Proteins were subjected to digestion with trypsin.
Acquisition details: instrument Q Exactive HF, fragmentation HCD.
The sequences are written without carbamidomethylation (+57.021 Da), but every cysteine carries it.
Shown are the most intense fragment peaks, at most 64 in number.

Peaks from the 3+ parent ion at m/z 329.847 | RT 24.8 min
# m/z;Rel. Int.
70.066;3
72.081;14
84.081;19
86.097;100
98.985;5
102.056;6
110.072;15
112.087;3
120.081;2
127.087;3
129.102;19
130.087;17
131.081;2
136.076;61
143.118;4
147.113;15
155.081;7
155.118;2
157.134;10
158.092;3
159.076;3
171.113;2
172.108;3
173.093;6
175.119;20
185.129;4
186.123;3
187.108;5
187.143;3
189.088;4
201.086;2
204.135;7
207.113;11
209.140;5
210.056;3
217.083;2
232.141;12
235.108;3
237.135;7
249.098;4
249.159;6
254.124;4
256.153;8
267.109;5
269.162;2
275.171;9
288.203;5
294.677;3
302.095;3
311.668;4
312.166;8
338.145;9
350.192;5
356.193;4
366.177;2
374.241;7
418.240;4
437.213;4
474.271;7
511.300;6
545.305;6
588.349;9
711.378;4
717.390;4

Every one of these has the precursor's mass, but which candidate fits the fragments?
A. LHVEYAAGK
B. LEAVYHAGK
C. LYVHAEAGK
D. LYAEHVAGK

Result: D, LYAEHVAGK. A count of matched b and y ions gives 3 for A, 3 for B, 5 for C and 8 for D.

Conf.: very strong
Annotated peaks: 147.113 [y1], 204.135 [y2], 275.171 [y3], 374.241 [y4], 511.300 [y5], 256.153 [y5^2+], 711.378 [y7], 356.193 [y7^2+], 129.102 [y1-18], 130.087 [y1-17], 186.123 [y2-18], 187.108 [y2-17], 311.668 [y6-18^2+], 312.166 [y6-17^2+], 249.159 [a2], 143.118 [VA-28 internal], 171.113 [VA internal], 173.093 [AE-28 internal], 201.086 [AE internal], 207.113 [YA-28 internal], 209.140 [HV-28 internal], 235.108 [YA internal], 237.135 [HV internal], 249.098 [EH-18 internal], 267.109 [EH internal], 338.145 [AEH internal], 366.177 [EHV internal], 437.213 [AEHV internal], 72.081 [V immonium], 84.081 [K-17 immonium], 86.097 [L/I immonium], 102.056 [E immonium], 110.072 [H immonium], 136.076 [Y immonium]